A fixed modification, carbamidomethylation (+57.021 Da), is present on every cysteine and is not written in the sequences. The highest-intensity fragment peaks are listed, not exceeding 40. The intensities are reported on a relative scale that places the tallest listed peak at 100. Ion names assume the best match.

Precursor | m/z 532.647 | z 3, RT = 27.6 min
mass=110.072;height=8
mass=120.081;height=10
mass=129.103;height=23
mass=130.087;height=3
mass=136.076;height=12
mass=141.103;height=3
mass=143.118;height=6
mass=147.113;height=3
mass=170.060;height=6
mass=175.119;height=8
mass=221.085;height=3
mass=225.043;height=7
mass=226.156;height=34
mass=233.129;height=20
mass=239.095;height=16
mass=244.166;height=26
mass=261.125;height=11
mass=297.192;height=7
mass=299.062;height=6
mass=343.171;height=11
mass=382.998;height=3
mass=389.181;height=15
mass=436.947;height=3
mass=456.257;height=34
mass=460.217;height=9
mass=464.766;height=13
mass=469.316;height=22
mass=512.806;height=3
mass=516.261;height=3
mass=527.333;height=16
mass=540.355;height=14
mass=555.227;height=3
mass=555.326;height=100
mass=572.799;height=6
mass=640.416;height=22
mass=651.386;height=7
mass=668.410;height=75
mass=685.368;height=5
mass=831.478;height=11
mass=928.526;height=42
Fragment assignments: [(147.113, "y1"), (244.166, "y2"), (469.316, "y4"), (540.355, "y5"), (831.478, "y7"), (343.171, "b3"), (456.257, "b4"), (555.326, "b5"), (668.410, "b6"), (928.526, "b8"), (464.766, "b8++"), (129.103, "y1-H2O"), (130.087, "y1-NH3"), (226.156, "y2-H2O"), (651.386, "b6-NH3"), (527.333, "a5"), (640.416, "a6"), (233.129, "int. PY-CO"), (261.125, "int. PY"), (297.192, "int. APK"), (389.181, "int. PYQ"), (460.217, "int. PYQA"), (685.368, "int. PYQAPK"), (136.076, "immonium Y")]
Candidates:
#1 RADLVIPYQAPKPK (99%)
Molecular formula: C74H122N20O19
Share of listed intensity explained: 85%
Protein: Uncharacterized protein (BJF96_g8727, A0A2J8F1Q5)
Protein positions: 9-22
Residues the ladder does not order: R1-D3, P11-K12

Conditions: The sample originates from Verticillium dahliae JR2. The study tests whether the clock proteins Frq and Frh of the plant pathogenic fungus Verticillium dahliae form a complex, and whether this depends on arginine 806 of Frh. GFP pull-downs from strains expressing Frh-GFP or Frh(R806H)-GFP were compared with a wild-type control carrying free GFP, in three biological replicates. Conditions of this sample: strain: JR2; material: mycelium; medium: simulated xylem medium (liquid); time: 2 days. Peptides were produced with trypsin as the protease. Spectra were acquired by HCD fragmentation; the instrument was Q Exactive HF.